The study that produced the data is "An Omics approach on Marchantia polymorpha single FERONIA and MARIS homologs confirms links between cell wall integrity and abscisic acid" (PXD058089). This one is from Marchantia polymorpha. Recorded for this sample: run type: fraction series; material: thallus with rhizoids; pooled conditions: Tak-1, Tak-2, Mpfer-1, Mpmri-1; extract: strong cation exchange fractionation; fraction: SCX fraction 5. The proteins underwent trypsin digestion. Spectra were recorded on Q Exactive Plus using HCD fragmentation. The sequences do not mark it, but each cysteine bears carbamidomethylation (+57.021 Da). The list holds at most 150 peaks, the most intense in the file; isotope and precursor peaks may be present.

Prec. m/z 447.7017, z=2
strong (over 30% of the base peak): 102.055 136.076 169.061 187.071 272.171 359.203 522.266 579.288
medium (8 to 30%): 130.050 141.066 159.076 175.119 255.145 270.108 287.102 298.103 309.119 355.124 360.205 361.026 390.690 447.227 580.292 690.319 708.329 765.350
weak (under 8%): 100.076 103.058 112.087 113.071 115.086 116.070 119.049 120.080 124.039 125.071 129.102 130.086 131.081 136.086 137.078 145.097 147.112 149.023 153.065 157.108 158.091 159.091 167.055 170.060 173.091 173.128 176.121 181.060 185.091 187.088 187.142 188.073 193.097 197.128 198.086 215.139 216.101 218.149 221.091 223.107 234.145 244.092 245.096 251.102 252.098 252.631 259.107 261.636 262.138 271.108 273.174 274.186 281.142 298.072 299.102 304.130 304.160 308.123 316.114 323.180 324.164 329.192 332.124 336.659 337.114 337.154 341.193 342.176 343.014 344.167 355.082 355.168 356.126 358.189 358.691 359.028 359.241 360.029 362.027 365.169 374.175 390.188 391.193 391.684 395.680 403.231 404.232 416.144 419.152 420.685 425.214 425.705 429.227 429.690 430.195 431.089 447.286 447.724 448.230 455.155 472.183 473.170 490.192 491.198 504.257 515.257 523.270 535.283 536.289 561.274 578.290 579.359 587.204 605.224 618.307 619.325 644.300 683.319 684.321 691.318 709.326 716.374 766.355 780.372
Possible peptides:
#1 EGEGYSPR (0.99)
Chemical formula: C37H55N11O15
Error: +1.0 ppm
Matched intensity: 67%
Bonds covered: 7 of 7
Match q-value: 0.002
Measured neutral mass: 893.389 Da
Order not fixed by the main ion series: none
Fragment assignments:
175.119 y1
272.171 y2
359.203 y3
522.266 y4
261.636 y4++
579.288 y5
708.329 y6
765.350 y7
187.071 b2
316.114 b3
157.108 y1-H2O
158.091 y1-NH3
255.145 y2-NH3
341.193 y3-H2O
342.176 y3-NH3
504.257 y4-H2O
252.631 y4-H2O++
561.274 y5-H2O
281.142 y5-H2O++
690.319 y6-H2O
374.175 y7-H2O++
169.061 b2-H2O
298.103 b3-H2O
355.124 b4-H2O
605.224 b6-H2O
102.055 a1
159.076 a2
185.091 internal-SP
193.097 internal-GY-CO
221.091 internal-GY
223.107 internal-YS-CO
244.092 internal-GEG
251.102 internal-YS
308.123 internal-GYS
112.087 Imm-R-NH3
136.076 Imm-Y
103.058 a1 13C
137.078 Imm-Y 13C
176.121 y1 13C
188.073 b2 13C
262.138 y4++ 13C
273.174 y2 13C
356.126 b4-H2O 13C
360.205 y3 13C
523.270 y4 13C
580.292 y5 13C
691.318 y6-H2O 13C
709.326 y6 13C
766.355 y7 13C